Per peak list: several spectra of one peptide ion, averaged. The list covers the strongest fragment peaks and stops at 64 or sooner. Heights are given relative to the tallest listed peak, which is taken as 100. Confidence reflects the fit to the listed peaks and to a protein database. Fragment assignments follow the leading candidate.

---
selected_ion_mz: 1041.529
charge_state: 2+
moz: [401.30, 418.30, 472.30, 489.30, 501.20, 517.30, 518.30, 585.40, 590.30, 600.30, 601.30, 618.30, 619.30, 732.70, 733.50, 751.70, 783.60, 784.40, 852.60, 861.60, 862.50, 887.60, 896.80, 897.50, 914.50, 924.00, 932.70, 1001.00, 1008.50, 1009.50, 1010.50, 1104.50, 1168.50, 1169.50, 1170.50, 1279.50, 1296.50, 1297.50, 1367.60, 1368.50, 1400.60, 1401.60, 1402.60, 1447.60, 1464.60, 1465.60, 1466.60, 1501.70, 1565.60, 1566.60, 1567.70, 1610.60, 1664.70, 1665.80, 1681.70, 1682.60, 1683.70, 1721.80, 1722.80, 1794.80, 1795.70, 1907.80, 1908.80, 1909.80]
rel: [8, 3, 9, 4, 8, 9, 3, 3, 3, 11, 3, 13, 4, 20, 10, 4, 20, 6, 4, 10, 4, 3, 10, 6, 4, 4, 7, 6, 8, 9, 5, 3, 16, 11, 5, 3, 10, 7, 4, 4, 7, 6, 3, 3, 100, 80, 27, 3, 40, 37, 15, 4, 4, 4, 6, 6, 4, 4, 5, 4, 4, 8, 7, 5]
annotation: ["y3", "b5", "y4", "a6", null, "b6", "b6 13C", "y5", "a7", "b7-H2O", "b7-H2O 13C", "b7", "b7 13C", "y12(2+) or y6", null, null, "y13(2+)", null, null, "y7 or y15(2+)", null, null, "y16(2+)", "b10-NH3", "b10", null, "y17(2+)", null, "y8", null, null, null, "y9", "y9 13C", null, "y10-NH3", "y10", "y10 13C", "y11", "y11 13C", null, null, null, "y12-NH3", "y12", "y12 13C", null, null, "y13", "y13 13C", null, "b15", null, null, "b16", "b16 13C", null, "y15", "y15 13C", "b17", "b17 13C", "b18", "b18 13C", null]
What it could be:
1. AFAAGVTPAQC[Carbamidomethyl]FEM[Oxidation]LALIR [almost certain, 99%]
Molecular formula: C93H148N24O26S2
Monoisotopic mass: 2081.0438 Da
Matched intensity: 78%
Cleavages seen: 15 of 18
Order taken from the database: A1-F2, F12-M14

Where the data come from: Sample source (organism): Escherichia coli. The experiment used CID for fragmentation. Expect fragment mass errors of up to 0.5 m/z.